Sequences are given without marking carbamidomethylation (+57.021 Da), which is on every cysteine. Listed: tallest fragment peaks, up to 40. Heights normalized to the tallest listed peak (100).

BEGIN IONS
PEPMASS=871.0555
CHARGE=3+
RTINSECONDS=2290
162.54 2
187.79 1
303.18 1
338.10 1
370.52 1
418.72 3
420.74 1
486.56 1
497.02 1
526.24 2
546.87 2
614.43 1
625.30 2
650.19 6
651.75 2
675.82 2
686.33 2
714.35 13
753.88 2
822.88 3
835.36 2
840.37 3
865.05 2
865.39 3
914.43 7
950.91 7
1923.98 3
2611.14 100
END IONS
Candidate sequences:
#1 [Gln->pyro-Glu]-QDEVKQEYEETPTHAEPQGEQR, 90%
Mods: cyclisation to pyroglutamate on the N-terminus; Chemical formula: C109H163N31O44; Calculated mass: 2610.1470 Da; Precursor error: -0.9 ppm; Matched intensity: 79%; Bonds covered: 8 of 21; Protein match: Heterogeneous nuclear ribonucleoprotein U-like protein 1 (LOC113049740, A0A6P6KAI5); Residues: 169-190; Observed mass: 2610.145 Da; Order not fixed by the main ion series: Q1-Q6, Y8-E10, P12-T13, A15-E16, P17-E20, Q21-R22
Ion assignments: 2611.14 is parent; 714.35 is y6; 914.43 is y8; 950.91 is y16++; 840.37 is b7; 865.05 is parent-H2O+++; 625.30 is y11++; 675.82 is y12++; 526.24 is y9++; 303.18 is y2; 338.10 is b3-H2O

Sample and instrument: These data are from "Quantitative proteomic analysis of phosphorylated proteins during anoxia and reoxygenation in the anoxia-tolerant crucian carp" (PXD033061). The sample material stems from Carassius carassius. Sample conditions: material: brain; extract: phosphopeptides (TiO2 enrichment). Digestion was done with trypsin. Acquisition was done on Q Exactive.